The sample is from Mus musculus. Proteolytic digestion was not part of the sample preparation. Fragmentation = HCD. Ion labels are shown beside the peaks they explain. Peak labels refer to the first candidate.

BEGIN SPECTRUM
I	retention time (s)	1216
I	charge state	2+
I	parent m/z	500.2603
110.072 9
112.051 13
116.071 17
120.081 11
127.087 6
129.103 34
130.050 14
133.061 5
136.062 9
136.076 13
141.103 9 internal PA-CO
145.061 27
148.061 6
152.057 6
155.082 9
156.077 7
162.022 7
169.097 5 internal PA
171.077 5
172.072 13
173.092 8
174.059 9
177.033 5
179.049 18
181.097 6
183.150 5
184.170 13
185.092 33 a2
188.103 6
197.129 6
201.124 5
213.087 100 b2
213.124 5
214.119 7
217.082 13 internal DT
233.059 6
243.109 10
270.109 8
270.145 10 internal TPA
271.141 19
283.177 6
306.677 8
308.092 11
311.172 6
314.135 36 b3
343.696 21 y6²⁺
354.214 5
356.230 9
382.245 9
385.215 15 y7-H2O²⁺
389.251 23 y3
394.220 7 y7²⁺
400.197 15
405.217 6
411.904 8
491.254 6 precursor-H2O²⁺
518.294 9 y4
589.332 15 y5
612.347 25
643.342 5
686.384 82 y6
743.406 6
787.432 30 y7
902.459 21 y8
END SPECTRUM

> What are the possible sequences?
PDTPAELRT (very high)

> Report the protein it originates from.
Maleylacetoacetate isomerase (Gstz1, Q9WVL0), residues 208 to 216.

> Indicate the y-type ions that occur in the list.
y3, y4, y5, y6, y7 and y8.